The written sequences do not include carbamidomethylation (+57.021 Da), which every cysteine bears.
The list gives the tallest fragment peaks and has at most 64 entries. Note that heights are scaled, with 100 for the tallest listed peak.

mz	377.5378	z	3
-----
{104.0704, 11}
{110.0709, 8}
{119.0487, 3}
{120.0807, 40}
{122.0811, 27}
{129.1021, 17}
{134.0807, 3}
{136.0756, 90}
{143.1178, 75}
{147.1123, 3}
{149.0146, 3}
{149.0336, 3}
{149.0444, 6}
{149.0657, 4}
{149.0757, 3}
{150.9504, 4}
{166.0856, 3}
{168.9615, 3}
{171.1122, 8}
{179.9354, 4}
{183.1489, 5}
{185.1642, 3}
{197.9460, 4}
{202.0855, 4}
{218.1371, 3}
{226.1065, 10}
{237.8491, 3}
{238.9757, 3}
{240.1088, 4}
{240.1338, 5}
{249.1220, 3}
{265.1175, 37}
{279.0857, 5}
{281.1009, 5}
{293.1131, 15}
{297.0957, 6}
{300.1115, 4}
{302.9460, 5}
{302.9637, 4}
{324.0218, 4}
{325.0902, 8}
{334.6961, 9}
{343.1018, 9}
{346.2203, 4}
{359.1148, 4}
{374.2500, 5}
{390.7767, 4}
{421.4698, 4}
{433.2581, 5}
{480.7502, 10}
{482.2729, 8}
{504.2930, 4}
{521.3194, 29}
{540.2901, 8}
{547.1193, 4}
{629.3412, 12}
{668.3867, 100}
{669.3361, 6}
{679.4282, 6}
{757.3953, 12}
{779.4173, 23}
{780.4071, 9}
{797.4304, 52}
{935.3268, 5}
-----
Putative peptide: GLYEFFRAK, almost certain
Monoisotopic mass: 1129.5920 Da
Bond coverage: 6 of 8
Protein match: Calcium homeostasis endoplasmic reticulum protein (CHERP, Q8IWX8)
Precursor neutral mass: 1129.592 Da
Order not shown by the fragments: G1-L2, R7-A8
Fragment assignments:
120.0807 imm. F
129.1021 y1-H2O
136.0756 imm. Y
143.1178 a2
147.1123 y1
171.1122 b2
265.1175 internal-YE-CO
293.1131 internal-YE
334.6961 y5^2
374.2500 y3
480.7502 y7^2
504.2930 y4-NH3
521.3194 y4
668.3867 y5
779.4173 y6-H2O
780.4071 y6-NH3
797.4304 y6

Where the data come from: The biological source of the sample is Homo sapiens. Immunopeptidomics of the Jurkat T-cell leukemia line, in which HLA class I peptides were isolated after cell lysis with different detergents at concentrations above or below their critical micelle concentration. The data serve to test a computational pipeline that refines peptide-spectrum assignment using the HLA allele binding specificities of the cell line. The samples were not digested with a protease. The instrument in this experiment was Orbitrap Fusion Lumos.